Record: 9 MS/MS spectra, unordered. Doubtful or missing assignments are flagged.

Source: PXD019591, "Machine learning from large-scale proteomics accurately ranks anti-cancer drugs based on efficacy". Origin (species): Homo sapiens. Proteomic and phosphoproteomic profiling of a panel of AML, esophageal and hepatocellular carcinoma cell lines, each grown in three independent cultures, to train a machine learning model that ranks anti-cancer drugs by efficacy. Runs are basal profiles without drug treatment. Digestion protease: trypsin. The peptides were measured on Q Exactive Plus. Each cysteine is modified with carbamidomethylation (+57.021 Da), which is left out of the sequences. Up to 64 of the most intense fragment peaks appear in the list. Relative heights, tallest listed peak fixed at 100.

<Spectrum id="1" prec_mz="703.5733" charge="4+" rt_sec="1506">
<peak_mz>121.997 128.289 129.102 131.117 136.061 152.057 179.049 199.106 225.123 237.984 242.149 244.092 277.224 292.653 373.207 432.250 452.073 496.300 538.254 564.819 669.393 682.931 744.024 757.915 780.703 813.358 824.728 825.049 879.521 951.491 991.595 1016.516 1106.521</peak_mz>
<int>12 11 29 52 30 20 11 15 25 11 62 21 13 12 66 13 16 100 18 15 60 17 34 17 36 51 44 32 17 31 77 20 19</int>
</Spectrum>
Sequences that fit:
1. IQDQS[+79.9663]EEEEEEEKHPPKPAKPEK, probability 0.90
Molecular formula: C116H184N31O48P
Calculated monoisotopic mass: 2810.2648 Da
Matched intensity: 48%
Bond coverage: 6 of 22
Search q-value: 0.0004
Order taken from the database: I1-Q2, D3-E7, E11-H14, P15-K17, P18-K20, P21-K23
Annotation: 496.300: y9^2; 991.595: y9; 373.207: y3; 242.149: b2; 669.393: y6; 951.491: y16^2; 129.102: y1-18; 225.123: b2-17; 244.092: QD internal; 757.915: y13^2

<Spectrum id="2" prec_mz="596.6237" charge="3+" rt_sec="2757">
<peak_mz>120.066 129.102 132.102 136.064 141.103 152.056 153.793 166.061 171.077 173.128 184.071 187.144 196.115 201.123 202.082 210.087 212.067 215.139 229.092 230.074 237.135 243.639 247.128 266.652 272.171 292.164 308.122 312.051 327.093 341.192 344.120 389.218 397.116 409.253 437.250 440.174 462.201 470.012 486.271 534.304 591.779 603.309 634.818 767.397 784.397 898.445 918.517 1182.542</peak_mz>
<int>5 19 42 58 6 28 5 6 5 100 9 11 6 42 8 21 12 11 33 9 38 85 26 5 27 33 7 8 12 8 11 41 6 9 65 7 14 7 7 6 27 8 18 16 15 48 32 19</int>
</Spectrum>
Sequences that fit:
1. SIVHPSYNSNTLNNDI, probability 0.90
Molecular formula: C76H118N22O28
Calculated monoisotopic mass: 1786.8486 Da
Matched intensity: 41%
Bond coverage: 7 of 15
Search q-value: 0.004
Order taken from the database: S1-I2, V3-H4, S6-Y7, S9-N14
Annotation: 173.128: a2; 437.250: b4; 898.445: b8; 132.102: y1; 201.123: b2; 591.779: b11-18^2; 247.128: y2; 1182.542: b11-18; 784.397: b7; 462.201: PSYN internal; 344.120: NND internal; 409.253: a4; 534.304: b5

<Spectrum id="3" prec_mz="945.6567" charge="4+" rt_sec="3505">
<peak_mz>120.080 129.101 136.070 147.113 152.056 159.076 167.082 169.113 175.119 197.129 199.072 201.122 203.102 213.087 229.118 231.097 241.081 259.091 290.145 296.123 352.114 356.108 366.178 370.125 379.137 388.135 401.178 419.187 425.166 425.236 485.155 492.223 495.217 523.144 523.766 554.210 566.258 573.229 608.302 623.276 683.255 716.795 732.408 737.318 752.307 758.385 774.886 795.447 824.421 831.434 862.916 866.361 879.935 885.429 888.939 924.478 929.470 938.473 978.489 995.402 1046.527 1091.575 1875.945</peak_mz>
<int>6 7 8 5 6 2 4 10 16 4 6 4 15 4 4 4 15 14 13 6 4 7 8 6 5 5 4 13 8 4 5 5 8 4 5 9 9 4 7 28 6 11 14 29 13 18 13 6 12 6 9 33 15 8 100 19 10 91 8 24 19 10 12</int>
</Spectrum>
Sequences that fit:
1. IDHELQELLIDRGEDVPS[+79.9663]EEEEEEENGFEDR, probability 0.99
Molecular formula: C154H236N41O68P
Calculated monoisotopic mass: 3778.6007 Da
Matched intensity: 69%
Bond coverage: 17 of 30
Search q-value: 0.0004
Order taken from the database: I1-D2, Q6-L8, I10-E14, P17-E23
Annotation: 888.939: b15^2; 938.473: b16^2; 866.361: y7; 737.318: y6; 623.276: y5; 995.402: y8; 758.385: b13-17^2; 175.119: y1; 241.081: EE-18 internal; 879.935: b15-18^2; 259.091: EE internal; 419.187: y3; 290.145: y2; 1875.945: b16; 929.470: b16-18^2; 1091.575: b9; 554.210: y9-17^2; 566.258: y4; 495.217: b4; 366.178: b3; 978.489: b8; 608.302: b5; 120.080: imm(F); 831.434: b14^2; 370.125: EEE-18 internal; 683.255: y11-17^2; 388.135: EEE internal; 197.129: VP internal; 231.097: EE-28 internal; 401.178: y3-18; 523.144: PS[+79.9663]EE internal; 201.122: a2; 229.118: b2

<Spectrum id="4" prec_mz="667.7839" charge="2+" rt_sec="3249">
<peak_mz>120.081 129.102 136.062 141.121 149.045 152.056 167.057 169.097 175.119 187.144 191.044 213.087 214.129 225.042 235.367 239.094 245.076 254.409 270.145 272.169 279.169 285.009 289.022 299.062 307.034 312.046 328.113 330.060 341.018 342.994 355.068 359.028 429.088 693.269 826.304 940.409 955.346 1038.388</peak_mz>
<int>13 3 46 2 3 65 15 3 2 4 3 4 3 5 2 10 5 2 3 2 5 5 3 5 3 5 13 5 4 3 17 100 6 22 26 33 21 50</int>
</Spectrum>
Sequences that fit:
1. RGSSGS[+79.9663]VDETLF, probability 0.20
2. RGS[+79.9663]SGSVDETLF, probability 0.15
3. RGSS[+79.9663]GSVDETLF, probability 0.15
4. something else, probability 0.50
Annotation for the first candidate: 1038.388: b10-18; 826.304: b8; 693.269: b7-18; 955.346: b9; 120.081: imm(F); 279.169: y2; 214.129: b2

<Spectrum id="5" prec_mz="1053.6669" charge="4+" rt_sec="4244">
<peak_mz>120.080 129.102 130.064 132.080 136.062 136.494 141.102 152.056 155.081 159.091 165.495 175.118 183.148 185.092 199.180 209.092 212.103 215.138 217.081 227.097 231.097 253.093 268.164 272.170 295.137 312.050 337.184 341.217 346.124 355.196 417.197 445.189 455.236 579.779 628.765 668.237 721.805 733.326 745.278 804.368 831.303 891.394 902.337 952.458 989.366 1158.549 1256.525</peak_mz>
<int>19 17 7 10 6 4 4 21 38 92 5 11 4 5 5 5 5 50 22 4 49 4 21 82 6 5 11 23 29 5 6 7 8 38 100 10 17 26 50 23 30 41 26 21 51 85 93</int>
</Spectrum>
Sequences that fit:
1. DTFEHDPSES[+79.9663]IDEFNKSSATS[+79.9663]GDIWPGLSAYDNS[+79.9663]PR, probability 0.10
2. DTFEHDPSES[+79.9663]IDEFNKSS[+79.9663]ATSGDIWPGLSAYDNS[+79.9663]PR, probability 0.10
3. DTFEHDPS[+79.9663]ES[+79.9663]IDEFNKSSATSGDIWPGLSAYDNS[+79.9663]PR, probability 0.10
4. DTFEHDPSES[+79.9663]IDEFNKS[+79.9663]SATSGDIWPGLSAYDNS[+79.9663]PR, probability 0.10
5. something else, probability 0.60
Annotation for the first candidate: 628.765: y11^2; 1256.525: y11; 159.091: imm(W); 1158.549: y11-98; 272.170: y2; 989.366: y8; 745.278: b6; 891.394: y8-98; 155.081: PG internal; 579.779: y11-98^2; 831.303: y6; 733.326: y6-98; 902.337: y7; 217.081: b2; 268.164: PGL internal; 120.080: imm(F); 721.805: y12^2; 175.118: y1; 668.237: y5; 455.236: y4-98; 355.196: PGLS internal; 185.092: PS internal; 253.093: HD internal

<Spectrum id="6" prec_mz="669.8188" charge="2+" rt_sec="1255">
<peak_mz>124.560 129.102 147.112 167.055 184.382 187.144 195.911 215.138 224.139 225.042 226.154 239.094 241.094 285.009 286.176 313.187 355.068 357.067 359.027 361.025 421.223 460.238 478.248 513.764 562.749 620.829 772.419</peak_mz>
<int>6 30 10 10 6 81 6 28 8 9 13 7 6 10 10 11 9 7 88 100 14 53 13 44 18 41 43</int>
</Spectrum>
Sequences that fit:
1. TIANS[+79.9663]PSKPSEK, probability 0.99
Molecular formula: C53H92N15O23P
Calculated monoisotopic mass: 1337.6228 Da
Matched intensity: 60%
Bond coverage: 5 of 11
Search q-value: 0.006
Order taken from the database: T1-I2, N4-S5, P6-K8, P9-E11
Annotation: 187.144: a2; 460.238: y4; 513.764: y10-98^2; 772.419: y7; 620.829: precursor-98^2; 129.102: y1-18; 215.138: b2; 562.749: y10^2; 421.223: y8-98^2; 226.154: KP internal; 478.248: y9-98^2; 313.187: PSK internal; 147.112: y1; 286.176: b3

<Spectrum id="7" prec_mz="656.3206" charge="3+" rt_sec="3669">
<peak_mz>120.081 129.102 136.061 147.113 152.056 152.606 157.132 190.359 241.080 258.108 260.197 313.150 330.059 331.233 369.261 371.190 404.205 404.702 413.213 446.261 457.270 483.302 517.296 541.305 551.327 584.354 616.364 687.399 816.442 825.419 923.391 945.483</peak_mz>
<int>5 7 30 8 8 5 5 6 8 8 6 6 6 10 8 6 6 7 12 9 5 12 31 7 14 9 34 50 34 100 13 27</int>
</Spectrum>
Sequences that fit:
1. RVLNTGS[+79.9663]DVEEAVADALK, probability 0.85
2. RVLNT[+79.9663]GSDVEEAVADALK, probability 0.15
Molecular formula: C79H136N23O33P
Calculated monoisotopic mass: 1965.9409 Da
Matched intensity: 78%
Bond coverage: 13 of 17
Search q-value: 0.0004
Order taken from the database: R1-L3, G6-D8
Annotation for the first candidate: 825.419: b8-98; 687.399: y7; 616.364: y6; 816.442: y8; 517.296: y5; 945.483: y9; 923.391: b8; 413.213: b8-98^2; 483.302: b4; 331.233: y3; 584.354: b5; 446.261: y4; 147.113: y1; 258.108: ADA internal; 369.261: b3; 129.102: y1-18; 371.190: EAVA internal; 260.197: y2; 120.081: b2-17^2

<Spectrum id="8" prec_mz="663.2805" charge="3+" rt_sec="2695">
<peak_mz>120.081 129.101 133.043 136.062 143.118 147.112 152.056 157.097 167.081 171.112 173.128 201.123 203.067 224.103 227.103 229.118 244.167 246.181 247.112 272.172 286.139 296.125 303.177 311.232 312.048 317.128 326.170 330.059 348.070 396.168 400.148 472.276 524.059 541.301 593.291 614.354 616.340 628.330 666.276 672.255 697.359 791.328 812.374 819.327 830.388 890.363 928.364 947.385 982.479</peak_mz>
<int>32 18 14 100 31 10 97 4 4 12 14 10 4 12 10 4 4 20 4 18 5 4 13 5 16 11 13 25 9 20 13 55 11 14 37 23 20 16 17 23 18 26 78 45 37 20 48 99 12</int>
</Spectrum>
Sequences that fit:
1. MMHGGTGFAGIDSSS[+79.9663]PEVK, probability 0.85
2. MMHGGTGFAGIDSS[+79.9663]SPEVK, probability 0.10
Molecular formula: C80H127N22O31PS2
Calculated monoisotopic mass: 1986.8217 Da
Matched intensity: 44%
Bond coverage: 9 of 18
Order taken from the database: M1-H3, G4-G7, D12-S15, P16-E17
Annotation for the first candidate: 947.385: b10; 472.276: y4; 928.364: y8; 819.327: b8; 830.388: y8-98; 120.081: imm(F); 791.328: a8; 672.255: b7; 246.181: y2; 890.363: b9; 129.101: y1-18; 666.276: b14-18^2; 628.330: y6-98; 541.301: y5-98; 400.148: b3; 326.170: PEV internal; 147.112: y1; 286.139: GID internal

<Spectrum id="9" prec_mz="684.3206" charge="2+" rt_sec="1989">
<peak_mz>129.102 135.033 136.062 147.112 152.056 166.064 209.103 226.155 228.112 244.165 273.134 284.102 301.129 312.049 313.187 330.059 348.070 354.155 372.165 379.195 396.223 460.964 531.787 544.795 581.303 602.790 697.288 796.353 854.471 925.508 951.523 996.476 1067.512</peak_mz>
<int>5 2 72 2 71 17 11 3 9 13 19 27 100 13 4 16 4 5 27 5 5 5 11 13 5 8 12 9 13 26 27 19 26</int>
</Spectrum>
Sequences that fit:
1. YHASLVGQTS[+79.9663]PK, probability 0.90
2. YHASLVGQT[+79.9663]SPK, probability 0.05
Molecular formula: C57H91N16O21P
Calculated monoisotopic mass: 1366.6282 Da
Matched intensity: 43%
Bond coverage: 7 of 11
Order taken from the database: S4-L5, G7-S10
Annotation for the first candidate: 301.129: b2; 372.165: b3; 1067.512: y10; 273.134: a2; 996.476: y9; 244.165: y2; 697.288: y6; 209.103: HA internal; 796.353: y7; 602.790: y11^2; 129.102: y1-18; 354.155: b3-18; 313.187: y3-98; 226.155: y2-18; 147.112: y1